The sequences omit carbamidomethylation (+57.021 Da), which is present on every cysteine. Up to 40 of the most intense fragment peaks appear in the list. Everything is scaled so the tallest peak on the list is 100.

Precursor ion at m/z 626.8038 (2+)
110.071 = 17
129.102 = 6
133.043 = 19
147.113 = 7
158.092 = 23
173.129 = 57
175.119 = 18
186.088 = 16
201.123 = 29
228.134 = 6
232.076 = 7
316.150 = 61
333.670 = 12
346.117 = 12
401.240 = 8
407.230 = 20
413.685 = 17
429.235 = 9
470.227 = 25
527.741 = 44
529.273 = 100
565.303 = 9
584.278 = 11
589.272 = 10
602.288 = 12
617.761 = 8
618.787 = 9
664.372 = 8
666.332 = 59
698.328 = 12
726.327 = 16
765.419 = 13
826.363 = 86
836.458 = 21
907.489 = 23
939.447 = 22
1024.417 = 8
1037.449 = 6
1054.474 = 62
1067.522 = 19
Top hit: NACAATVGTPYK
Estimated confidence: 0.99
Explained intensity: 21%
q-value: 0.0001
Taxon: Mus musculus
Residues the ladder does not order: N1-A2, G8-T9, P10-Y11
Peak labels: 907.489 y9, 158.092 a2, 836.458 y8, 407.230 y3, 1067.522 y10, 133.043 immonium C(cam), 186.088 b2, 765.419 y7, 346.117 b3, 565.303 y5, 664.372 y6, 147.113 y1, 129.102 y1-H2O

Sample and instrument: The sample analysed here came from Mus musculus. Recorded for this sample: material: primary myoblasts; genotype: floxed control (Tnf flox); time: 2 days differentiation; extract: cytoplasmic protein fraction. Protein cleavage by trypsin. The mass spectrometer used was Orbitrap Exploris 480, with HCD as the fragmentation method.